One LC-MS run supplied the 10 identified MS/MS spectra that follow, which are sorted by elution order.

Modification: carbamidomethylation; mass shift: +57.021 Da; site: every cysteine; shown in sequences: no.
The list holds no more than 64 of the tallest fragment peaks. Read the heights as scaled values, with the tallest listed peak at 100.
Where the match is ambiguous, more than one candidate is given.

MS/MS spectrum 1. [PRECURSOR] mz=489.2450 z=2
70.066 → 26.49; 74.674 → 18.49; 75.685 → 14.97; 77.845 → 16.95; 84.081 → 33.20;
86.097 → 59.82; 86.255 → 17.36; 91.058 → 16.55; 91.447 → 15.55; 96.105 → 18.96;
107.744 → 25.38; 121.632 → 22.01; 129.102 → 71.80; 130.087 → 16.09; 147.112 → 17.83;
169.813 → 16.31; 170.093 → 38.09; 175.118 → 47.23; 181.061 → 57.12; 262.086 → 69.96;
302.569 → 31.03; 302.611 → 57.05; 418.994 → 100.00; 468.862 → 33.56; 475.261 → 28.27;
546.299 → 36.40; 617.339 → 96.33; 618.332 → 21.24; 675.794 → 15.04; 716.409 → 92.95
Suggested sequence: NM[+15.9949]VAASVNR
Probability correct: 0.99
Error: -0.6 ppm
Intensity explained: 33%
Bond coverage: 5 of 8
Source protein: Phosphoenolpyruvate carboxykinase (ATP) (ASPBRDRAFT_166695, A0A1L9V113)
Location: 44-52
Species: Aspergillus brasiliensis
Residues the ladder does not order: N1-M2, S6-N8
Explained peaks: y1 +R 175.12 | y4 +SVN 475.26 | y5 +A 546.30 | y6 +A 617.34 | y7 +V 716.41 | b2 +NM[+15.9949] 262.09

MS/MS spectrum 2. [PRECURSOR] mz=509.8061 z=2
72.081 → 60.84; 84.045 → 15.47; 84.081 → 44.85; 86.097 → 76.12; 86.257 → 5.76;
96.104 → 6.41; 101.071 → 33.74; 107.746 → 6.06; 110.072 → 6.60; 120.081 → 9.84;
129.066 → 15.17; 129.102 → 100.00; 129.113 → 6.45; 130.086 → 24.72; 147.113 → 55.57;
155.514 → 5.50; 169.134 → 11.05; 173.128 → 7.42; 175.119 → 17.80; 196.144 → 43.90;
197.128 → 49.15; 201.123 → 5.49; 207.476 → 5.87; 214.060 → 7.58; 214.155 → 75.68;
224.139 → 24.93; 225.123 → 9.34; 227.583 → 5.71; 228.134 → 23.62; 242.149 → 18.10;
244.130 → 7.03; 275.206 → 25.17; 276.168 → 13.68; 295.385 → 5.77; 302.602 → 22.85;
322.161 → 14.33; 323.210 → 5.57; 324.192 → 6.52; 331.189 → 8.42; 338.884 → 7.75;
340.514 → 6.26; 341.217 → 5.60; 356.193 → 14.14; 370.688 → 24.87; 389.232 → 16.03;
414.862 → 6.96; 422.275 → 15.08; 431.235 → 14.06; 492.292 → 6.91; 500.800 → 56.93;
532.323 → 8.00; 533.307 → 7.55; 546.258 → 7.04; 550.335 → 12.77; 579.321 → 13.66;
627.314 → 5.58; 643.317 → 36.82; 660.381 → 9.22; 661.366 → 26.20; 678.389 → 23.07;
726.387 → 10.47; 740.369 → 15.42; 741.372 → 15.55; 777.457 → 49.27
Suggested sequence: QIVQQFKK
Probability correct: 0.99
Error: +0.5 ppm
Intensity explained: 68%
Bond coverage: 6 of 7
Source protein: Iron-sulfur cluster biogenesis chaperone, mitochondrial (ASPBRDRAFT_43214, A0A1L9UJH7)
Location: 276-283
Species: Aspergillus brasiliensis
Residues the ladder does not order: Q1-I2
Explained peaks: y1 +K 147.11 | y2 +K 275.21 | y3 +F 422.28 | y4 +Q 550.34 | y5 +Q 678.39 | y6 +V 777.46 | y6++ 389.23 | b2 +QI 242.15 | b3 +V 341.22 | y1-H2O 129.10 | y1-NH3 130.09 | y4-H2O 532.32 | y4-NH3 533.31 | y5-NH3 661.37 | y5-NH3++ 331.19 | b2-H2O 224.14 | b2-NH3 225.12 | b3-H2O 323.21 | b3-NH3 324.19 | b5-H2O 579.32 | b6-H2O 726.39 | a1 101.07 | a2 214.16 | prec-H2O++ 500.80 | VQ internal 228.13 | FK internal 276.17 | VQQ internal 356.19 | imm V 72.08 | imm Q-NH3 84.05 | imm K-NH3 84.08 | imm L/I 86.10 | imm F 120.08

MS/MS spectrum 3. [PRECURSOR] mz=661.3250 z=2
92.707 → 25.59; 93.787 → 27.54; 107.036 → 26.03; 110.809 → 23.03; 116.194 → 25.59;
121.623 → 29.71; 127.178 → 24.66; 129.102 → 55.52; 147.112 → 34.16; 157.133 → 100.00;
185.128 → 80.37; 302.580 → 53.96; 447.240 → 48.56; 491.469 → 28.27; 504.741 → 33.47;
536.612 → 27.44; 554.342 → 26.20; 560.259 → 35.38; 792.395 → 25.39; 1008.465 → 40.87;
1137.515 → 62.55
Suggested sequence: ALETDETRGAMK
Probability correct: 0.90
Error: +0.8 ppm
Intensity explained: 56%
Bond coverage: 4 of 11
Source protein: FAD/NAD(P)-binding domain-containing protein (ASPBRDRAFT_56657, A0A1L9UDZ1)
Location: 412-423
Species: Aspergillus brasiliensis
Residues the ladder does not order: A1-L2, T4-D5, E6-M11
Explained peaks: y1 +K 147.11 | y7 792.40 | y9 +TD 1008.47 | y9++ 504.74 | y10 +E 1137.52 | b2 +AL 185.13 | y1-H2O 129.10 | y10-H2O++ 560.26 | a2 157.13

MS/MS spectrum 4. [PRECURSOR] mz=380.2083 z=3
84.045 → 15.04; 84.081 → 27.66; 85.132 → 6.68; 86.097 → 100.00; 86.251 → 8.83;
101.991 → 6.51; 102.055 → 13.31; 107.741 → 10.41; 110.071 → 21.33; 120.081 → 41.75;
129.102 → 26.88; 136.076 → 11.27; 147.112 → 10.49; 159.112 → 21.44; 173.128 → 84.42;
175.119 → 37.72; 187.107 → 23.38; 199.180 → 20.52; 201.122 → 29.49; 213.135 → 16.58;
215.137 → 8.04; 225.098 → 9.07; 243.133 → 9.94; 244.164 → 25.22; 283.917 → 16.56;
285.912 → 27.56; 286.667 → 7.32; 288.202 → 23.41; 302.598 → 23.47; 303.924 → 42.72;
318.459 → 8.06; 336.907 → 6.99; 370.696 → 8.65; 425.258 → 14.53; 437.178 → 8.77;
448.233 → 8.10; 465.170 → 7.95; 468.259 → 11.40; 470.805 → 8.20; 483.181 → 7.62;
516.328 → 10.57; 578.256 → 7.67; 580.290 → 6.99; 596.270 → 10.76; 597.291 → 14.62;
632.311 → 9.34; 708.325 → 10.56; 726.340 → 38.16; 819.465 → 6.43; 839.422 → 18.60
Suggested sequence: VSIIEESHPK
Probability correct: 0.99
Error: +0.1 ppm
Intensity explained: 41%
Bond coverage: 7 of 9
Source protein: Alpha-1,4 glucan phosphorylase (ASPBRDRAFT_671154, A0A1L9UPZ3)
Location: 473-482
Species: Aspergillus brasiliensis
Residues the ladder does not order: V1-S2, S7-H8
Explained peaks: y1 +K 147.11 | y2 +P 244.16 | y4 +SH 468.26 | y5 +E 597.29 | y6 +E 726.34 | y7 +I 839.42 | b2 +VS 187.11 | b8++ 448.23 | y1-H2O 129.10 | y6-H2O 708.33 | a2 159.11 | EESH internal 483.18 | imm E-H2O 84.05 | imm K-NH3 84.08 | imm L/I 86.10 | imm E 102.06 | imm H 110.07

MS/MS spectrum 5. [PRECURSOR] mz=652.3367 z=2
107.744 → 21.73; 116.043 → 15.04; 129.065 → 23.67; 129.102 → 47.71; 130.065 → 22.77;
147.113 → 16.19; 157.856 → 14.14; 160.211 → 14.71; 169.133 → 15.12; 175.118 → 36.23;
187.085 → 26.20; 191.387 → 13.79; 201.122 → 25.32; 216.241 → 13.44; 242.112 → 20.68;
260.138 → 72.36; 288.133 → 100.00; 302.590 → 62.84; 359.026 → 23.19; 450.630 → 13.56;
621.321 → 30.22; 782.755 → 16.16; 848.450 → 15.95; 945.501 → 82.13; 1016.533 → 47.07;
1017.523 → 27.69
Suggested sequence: TWAPVQTTNTGK
Probability correct: 0.90
Error: +1.6 ppm
Intensity explained: 50%
Bond coverage: 5 of 11
Source protein: Actin binding protein (ASPBRDRAFT_49283, A0A1L9U2R1)
Location: 445-456
Species: Aspergillus brasiliensis
Residues the ladder does not order: T1-W2, V5-Q6, T7-G11
Explained peaks: y1 +K 147.11 | y6 621.32 | y8 +VQ 848.45 | y9 +P 945.50 | y10 +A 1016.53 | b2 +TW 288.13 | y1-H2O 129.10 | a2 260.14

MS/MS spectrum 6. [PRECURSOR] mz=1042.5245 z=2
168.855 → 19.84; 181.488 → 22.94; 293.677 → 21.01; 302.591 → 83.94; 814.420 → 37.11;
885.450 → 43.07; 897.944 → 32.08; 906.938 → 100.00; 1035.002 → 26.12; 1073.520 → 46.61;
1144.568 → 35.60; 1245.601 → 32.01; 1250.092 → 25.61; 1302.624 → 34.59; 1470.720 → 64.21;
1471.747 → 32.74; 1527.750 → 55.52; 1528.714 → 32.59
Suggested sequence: ASLPTSGPAGTASTASGPQQAAR
Probability correct: 0.90
Error: +2.4 ppm
Intensity explained: 64%
Bond coverage: 9 of 22
Source protein: Uncharacterized protein (ASPBRDRAFT_31896, A0A1L9UED0)
Location: 130-152
Species: Aspergillus brasiliensis
Residues the ladder does not order: A1-L3, P4-S6, P8-A9, S13-T14, S16-R23
Explained peaks: y8 814.42 | y9 +A 885.45 | y11 +ST 1073.52 | y12 +A 1144.57 | y13 +T 1245.60 | y14 +G 1302.62 | y16 +PA 1470.72 | y17 +G 1527.75 | y20++ +PTS 906.94 | y20-H2O++ 897.94

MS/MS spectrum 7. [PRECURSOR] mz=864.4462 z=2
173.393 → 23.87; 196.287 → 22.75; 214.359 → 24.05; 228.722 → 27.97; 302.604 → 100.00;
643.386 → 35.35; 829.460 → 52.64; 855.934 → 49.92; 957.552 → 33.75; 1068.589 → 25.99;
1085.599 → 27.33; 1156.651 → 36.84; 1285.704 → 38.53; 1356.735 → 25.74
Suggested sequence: AGNEAEAQKWNGALLR
Probability correct: 0.90
Error: +1.6 ppm
Intensity explained: 62%
Bond coverage: 7 of 15
Source protein: UDP-glucose 4-epimerase (ASPBRDRAFT_190464, A0A1L9UZN8)
Location: 181-196
Species: Aspergillus brasiliensis
Residues the ladder does not order: A1-E4, N11-R16
Explained peaks: y6 643.39 | y7 +W 829.46 | y8 +K 957.55 | y9 +Q 1085.60 | y10 +A 1156.65 | y11 +E 1285.70 | y12 +A 1356.74 | y9-NH3 1068.59 | prec-NH3++ 855.93

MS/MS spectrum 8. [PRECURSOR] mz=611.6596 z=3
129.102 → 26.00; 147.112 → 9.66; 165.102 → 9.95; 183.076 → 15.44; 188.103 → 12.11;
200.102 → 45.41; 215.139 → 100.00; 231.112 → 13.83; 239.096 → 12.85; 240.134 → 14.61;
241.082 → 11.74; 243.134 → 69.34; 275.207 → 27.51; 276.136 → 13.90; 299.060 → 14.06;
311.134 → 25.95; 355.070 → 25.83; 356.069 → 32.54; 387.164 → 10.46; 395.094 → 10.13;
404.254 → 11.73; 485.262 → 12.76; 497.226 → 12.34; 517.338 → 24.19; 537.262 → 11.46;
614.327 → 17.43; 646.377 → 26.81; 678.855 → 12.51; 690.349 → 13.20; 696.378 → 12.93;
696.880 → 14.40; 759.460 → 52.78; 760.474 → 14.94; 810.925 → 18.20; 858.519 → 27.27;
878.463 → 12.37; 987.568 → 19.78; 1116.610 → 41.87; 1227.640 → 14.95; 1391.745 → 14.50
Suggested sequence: LEAQFQEEVLELEKK
Probability correct: 0.99
Error: +0.1 ppm
Intensity explained: 66%
Bond coverage: 11 of 14
Source protein: Nucleosome assembly protein (ASPBRDRAFT_659363, A0A1L9UAT6)
Location: 106-120
Species: Aspergillus brasiliensis
Residues the ladder does not order: L1-E2, A3-Q4, F5-Q6
Explained peaks: y1 +K 147.11 | y2 +K 275.21 | y3 +E 404.25 | y4 +L 517.34 | y5 +E 646.38 | y6 +L 759.46 | y7 +V 858.52 | y8 +E 987.57 | y9 +E 1116.61 | y11 +FQ 1391.75 | y11++ 696.38 | b2 +LE 243.13 | y1-H2O 129.10 | y10-NH3 1227.64 | y10-NH3++ 614.33 | a2 215.14 | AQ internal 200.10 | QF internal 276.14 | LELE internal 485.26 | y11++ isotope 696.88

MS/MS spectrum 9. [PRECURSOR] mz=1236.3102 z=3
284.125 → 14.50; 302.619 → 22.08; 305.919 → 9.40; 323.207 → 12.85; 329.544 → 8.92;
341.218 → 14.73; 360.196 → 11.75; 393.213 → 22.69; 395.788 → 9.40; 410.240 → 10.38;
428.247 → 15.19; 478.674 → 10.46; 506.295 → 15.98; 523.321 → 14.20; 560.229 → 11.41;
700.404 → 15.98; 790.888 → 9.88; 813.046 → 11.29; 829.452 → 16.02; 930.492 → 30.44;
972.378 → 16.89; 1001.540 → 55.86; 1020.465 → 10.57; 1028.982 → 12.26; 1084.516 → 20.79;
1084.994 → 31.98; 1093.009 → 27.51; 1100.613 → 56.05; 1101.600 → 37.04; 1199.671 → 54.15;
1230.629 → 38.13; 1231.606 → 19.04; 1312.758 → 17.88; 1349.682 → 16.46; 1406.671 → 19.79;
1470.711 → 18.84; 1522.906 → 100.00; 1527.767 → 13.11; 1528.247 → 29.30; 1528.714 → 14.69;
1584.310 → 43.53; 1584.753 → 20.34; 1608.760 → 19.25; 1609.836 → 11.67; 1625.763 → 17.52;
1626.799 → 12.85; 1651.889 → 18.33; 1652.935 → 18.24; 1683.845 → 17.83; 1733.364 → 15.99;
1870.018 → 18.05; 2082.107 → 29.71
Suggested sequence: QIVSILNKDSETCHPDAFEPLLVVATELLNQGR
Probability correct: 0.90
Error: +1.4 ppm
Intensity explained: 65%
Bond coverage: 15 of 32
Source protein: Nephrocystin 3-like N-terminal domain-containing protein (ASPBRDRAFT_211648, A0A1L9U3L0)
Location: 1285-1317
Species: Aspergillus brasiliensis
Residues the ladder does not order: Q1-I2, I5-D9, S10-H14, P15-D16, A17-E19, P20-L21, L28-N30, Q31-R33
Explained peaks: y3 +QGR 360.20 | y6 +LLN 700.40 | y7 +E 829.45 | y8 +T 930.49 | y9 +A 1001.54 | y10 +V 1100.61 | y11 +V 1199.67 | y12 +L 1312.76 | y14 +PL 1522.91 | y17 +AFE 1870.02 | y19 +PD 2082.11 | y30++ 1683.85 | y31++ +V 1733.36 | b3 +QIV 341.22 | b4 +S 428.25 | b9++ 506.30 | b14 1625.76 | b19++ 1093.01 | y20-NH3++ 1101.60 | y22-H2O++ 1231.61 | b3-H2O 323.21 | b4-H2O 410.24 | b5-H2O 523.32 | b13-H2O 1470.71 | b14-NH3 1608.76 | b19-NH3++ 1084.52 | prec-NH3+++ 1230.63 | PDA internal 284.13 | PDAFE internal 560.23

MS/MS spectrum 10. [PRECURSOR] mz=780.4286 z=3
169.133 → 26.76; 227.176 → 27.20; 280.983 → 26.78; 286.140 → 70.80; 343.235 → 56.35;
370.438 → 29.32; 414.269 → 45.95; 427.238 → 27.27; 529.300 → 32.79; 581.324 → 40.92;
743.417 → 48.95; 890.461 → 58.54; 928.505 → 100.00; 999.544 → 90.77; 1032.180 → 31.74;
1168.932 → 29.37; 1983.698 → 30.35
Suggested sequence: GDIVTLLVTEGELAGQTIDAPVK
Probability correct: 0.90
Error: +0.3 ppm
Intensity explained: 70%
Bond coverage: 7 of 22
Source protein: Transcription elongation factor SPT5 (ASPBRDRAFT_605513, A0A1L9UHM2)
Location: 353-375
Species: Aspergillus brasiliensis
Residues the ladder does not order: G1-I3, V4-L13, G15-Q16, T17-I18, P21-K23
Explained peaks: y3 +PVK 343.24 | y4 +A 414.27 | y5 +D 529.30 | y7 +TI 743.42 | y9 +GQ 928.51 | y10 +A 999.54 | b3 +GDI 286.14 | y8-H2O++ 427.24 | b6-H2O 581.32 | LL internal 227.18

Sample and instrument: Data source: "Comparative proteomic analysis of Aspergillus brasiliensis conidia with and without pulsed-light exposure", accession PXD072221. Sampled organism(s): Aspergillus brasiliensis CBS 101740. Shotgun proteomics compared Aspergillus brasiliensis conidia exposed to a high-fluence pulsed-light treatment (xenon lamp) with untreated conidia, to assess molecular alterations such as oxidative damage. Four biological replicates per condition, label-free. The sample: strain: CBS 101740; material: conidia; treatment: untreated control; dose: 0 J/cm2. Digestion was done with trypsin. Instrument for these spectra: Q Exactive HF.